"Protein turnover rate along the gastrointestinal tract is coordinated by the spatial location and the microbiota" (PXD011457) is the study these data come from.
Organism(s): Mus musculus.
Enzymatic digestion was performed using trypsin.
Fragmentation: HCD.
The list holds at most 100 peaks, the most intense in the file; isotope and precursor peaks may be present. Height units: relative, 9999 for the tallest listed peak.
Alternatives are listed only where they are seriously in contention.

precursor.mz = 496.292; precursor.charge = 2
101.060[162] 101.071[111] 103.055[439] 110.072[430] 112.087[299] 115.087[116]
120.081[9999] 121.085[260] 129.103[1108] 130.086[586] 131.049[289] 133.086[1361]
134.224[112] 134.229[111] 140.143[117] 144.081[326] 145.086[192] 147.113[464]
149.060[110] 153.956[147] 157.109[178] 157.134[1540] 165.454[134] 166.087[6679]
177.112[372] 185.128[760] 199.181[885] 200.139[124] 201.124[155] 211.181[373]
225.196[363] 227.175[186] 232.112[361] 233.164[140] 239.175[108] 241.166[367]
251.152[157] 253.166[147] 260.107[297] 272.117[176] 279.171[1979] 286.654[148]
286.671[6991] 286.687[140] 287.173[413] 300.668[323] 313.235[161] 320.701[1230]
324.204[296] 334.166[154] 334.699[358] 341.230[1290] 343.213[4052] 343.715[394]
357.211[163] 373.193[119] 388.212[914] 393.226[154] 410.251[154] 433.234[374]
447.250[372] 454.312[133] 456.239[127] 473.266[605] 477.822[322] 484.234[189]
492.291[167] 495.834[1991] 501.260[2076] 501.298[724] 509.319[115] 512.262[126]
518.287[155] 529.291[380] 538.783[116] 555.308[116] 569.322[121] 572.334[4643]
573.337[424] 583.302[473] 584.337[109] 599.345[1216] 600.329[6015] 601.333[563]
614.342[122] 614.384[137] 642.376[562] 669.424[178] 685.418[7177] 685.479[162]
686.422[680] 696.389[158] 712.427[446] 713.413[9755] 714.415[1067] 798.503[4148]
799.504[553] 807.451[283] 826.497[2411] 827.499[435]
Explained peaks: imm. R-NH3 = 112.087, imm. F = 120.081, imm. F 13C = 121.085, a2 = 157.134, y1 = 166.087, b2 = 185.128, internal-LL-CO = 199.181, internal-LL = 227.175, internal-C[Carbamidomethyl]V-CO = 232.112, internal-C[Carbamidomethyl]V = 260.107, y2 = 279.171, b5++ = 300.668, a3 = 313.235, b3-NH3 = 324.204, b3 = 341.230, b6++ = 357.211, internal-C[Carbamidomethyl]VL = 373.193, a4 = 473.266, b4-NH3 = 484.234, b4 = 501.260, internal-IRC[Carbamidomethyl]V = 529.291, a5 = 572.334, a5 13C = 573.337, b5-NH3 = 583.302, b5 = 600.329, b5 13C = 601.333, a6 = 685.418, a6 13C = 686.422, b6-NH3 = 696.389, b6 = 713.413, b6 13C = 714.415, a7 = 798.503, a7 13C = 799.504, y6 = 807.451, b7 = 826.497, b7 13C = 827.499
Candidate peptides:
* AIRC[Carbamidomethyl]VLLF (99%)
Modifications: carbamidomethylation on C4; Intensity explained: 68%; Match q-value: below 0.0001; Order not fixed by the main ion series: A1-I2